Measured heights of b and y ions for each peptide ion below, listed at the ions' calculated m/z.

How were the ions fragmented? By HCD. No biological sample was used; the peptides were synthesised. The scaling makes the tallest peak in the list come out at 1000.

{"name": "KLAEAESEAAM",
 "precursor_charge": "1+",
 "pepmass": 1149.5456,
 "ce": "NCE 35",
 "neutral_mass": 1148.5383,
 "MZ": [150.058,242.186,313.223,442.266,513.303,642.346,729.378,858.420,929.457,1000.495],
 "abundance": [84,162,464,579,722,1000,630,968,928,670],
 "assignment": ["y1","b2","b3","b4","b5","b6","b7","b8","b9","b10"]}

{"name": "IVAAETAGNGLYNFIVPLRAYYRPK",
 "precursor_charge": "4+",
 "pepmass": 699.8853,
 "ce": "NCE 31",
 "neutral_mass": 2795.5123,
 "MZ": [147.113,213.160,244.166,284.197,355.234,484.277,582.338,631.872,656.361,688.414,761.948,818.970,838.448,884.447,900.501,957.043,985.554,997.531,1000.552,1042.576,1071.086,1106.605],
 "abundance": [70,531,59,212,59,73,408,580,69,937,574,1000,42,332,996,78,156,112,66,52,187,92],
 "assignment": ["y1","b2","y2","b3","b4","b5","y9²⁺","y10²⁺","b7","y11²⁺","y12²⁺","y13²⁺","y22³⁺","b10","y14²⁺","y15²⁺","y16²⁺","b11","b19²⁺","y17²⁺","y18²⁺","y19²⁺"]}

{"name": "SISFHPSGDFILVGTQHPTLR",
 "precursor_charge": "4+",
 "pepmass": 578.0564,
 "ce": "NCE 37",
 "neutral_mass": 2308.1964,
 "MZ": [175.119,201.123,288.203,312.185,389.251,426.738,455.249,486.303,504.783,561.325,572.283,623.362,751.421,852.469,869.468,909.490,928.416,1008.559,1075.484,1121.643,1188.568,1234.727,1301.652],
 "abundance": [210,214,27,86,32,37,305,1000,225,134,177,402,96,92,27,731,216,277,232,204,121,26,23],
 "assignment": ["y1","b2","y2","y5²⁺","y3","y7²⁺","y8²⁺","y4","y9²⁺","y10²⁺","b5","y5","y6","y7","y16²⁺","y8","b9","y9","b10","y10","b11","y11","b12"]}

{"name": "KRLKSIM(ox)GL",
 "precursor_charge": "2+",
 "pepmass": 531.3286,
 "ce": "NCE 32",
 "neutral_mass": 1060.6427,
 "MZ": [132.102,189.123,263.695,285.203,307.211,336.159,363.753,398.287,437.271,449.243,465.781,467.281,526.382,536.275,613.414,664.370,726.498,777.454,873.534,930.555,933.555],
 "abundance": [156,300,18,160,26,685,251,86,1000,52,448,72,622,36,206,44,917,89,129,23,48],
 "assignment": ["y1","y2","b4²⁺","b2","b5²⁺","y3","b6²⁺","b3","b7²⁺","y4","b8²⁺","y8²⁺","b4","y5","b5","y6","b6","y7","b7","b8","y8"]}

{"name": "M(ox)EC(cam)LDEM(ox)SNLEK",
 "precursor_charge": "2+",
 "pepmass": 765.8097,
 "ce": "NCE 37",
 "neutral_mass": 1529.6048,
 "MZ": [147.113,276.155,277.085,389.239,437.116,503.282,550.200,590.314,665.227,737.350,794.270,866.392,941.305,981.419,1094.503,1254.534],
 "abundance": [428,401,906,358,1000,312,45,500,96,201,47,186,18,371,167,85],
 "assignment": ["y1","y2","b2","y3","b3","y4","b4","y5","b5","y6","b6","y7","b7","y8","y9","y10"]}

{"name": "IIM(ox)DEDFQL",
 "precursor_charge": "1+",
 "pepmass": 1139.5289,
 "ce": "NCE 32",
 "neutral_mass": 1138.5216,
 "MZ": [227.175,260.160,374.211,407.229,489.238,618.280,733.307,880.376],
 "abundance": [569,229,1000,109,515,345,677,223],
 "assignment": ["b2","y2","b3","y3","b4","b5","b6","b7"]}

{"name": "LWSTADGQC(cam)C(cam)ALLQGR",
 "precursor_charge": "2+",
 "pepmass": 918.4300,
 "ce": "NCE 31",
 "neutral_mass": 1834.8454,
 "MZ": [175.119,232.140,300.171,360.199,387.203,473.283,488.250,489.236,559.287,586.367,657.404,674.314,725.332,817.435,859.394,861.888,977.466,1105.524,1162.546,1277.573,1348.610,1363.577,1449.657,1536.689],
 "abundance": [123,558,647,587,135,634,14,13,38,340,261,51,22,358,14,37,764,207,1000,825,373,13,239,501],
 "assignment": ["y1","y2","b2","y3","b3","y4","b4","y8²⁺","b5","y5","y6","b6","y13²⁺","y7","b8","y15²⁺","y8","y9","y10","y11","y12","b12","y13","y14"]}

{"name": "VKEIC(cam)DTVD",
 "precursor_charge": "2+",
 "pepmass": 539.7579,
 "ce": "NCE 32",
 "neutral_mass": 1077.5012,
 "MZ": [134.045,228.171,233.113,315.668,334.161,357.213,373.181,423.705,449.188,470.297,609.218,630.328,745.355,846.403,945.471,979.440],
 "abundance": [563,193,354,23,12,166,95,288,9,191,33,148,291,1000,132,48],
 "assignment": ["y1","b2","y2","b5²⁺","y3","b3","b6²⁺","b7²⁺","y4","b4","y5","b5","b6","b7","b8","y8"]}

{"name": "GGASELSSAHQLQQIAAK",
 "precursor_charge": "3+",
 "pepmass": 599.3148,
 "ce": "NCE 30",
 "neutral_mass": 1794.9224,
 "MZ": [115.050,145.097,147.113,186.087,218.150,273.119,289.187,402.162,402.271,518.799,530.330,554.317,597.833,641.349,697.891,762.412,771.472,805.928,841.447,1036.590],
 "abundance": [107,34,354,317,150,115,194,45,53,145,56,77,193,888,1000,485,105,728,168,82],
 "assignment": ["b2","y3²⁺","y1","b3","y2","b4","y3","b5","y4","y9²⁺","y5","y10²⁺","y11²⁺","y12²⁺","y13²⁺","y14²⁺","y7","y15²⁺","y16²⁺","y9"]}

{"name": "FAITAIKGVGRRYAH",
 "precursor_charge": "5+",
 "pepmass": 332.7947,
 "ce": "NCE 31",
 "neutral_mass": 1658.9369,
 "MZ": [156.077,219.113,227.114,273.643,305.835,332.197,348.533,380.204,386.228,390.177,409.907,429.738,433.245,443.590,458.249,502.296,522.297,578.839,614.357,664.881],
 "abundance": [246,87,31,10,42,26,31,15,57,16,110,26,11,160,539,23,1000,677,279,191],
 "assignment": ["y1","b2","y2","y4²⁺","y8³⁺","b3","y9³⁺","y6²⁺","y10³⁺","y3","y11³⁺","y7²⁺","b4","y12³⁺","y8²⁺","b14³⁺","y9²⁺","y10²⁺","y11²⁺","y12²⁺"]}

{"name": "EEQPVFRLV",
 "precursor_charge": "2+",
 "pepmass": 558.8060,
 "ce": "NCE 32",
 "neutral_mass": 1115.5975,
 "MZ": [118.086,231.170,259.092,365.734,387.151,387.271,534.340,633.408,730.461,858.520],
 "abundance": [39,34,39,119,47,105,261,128,1000,90],
 "assignment": ["y1","y2","b2","y6²⁺","b3","y3","y4","y5","y6","y7"]}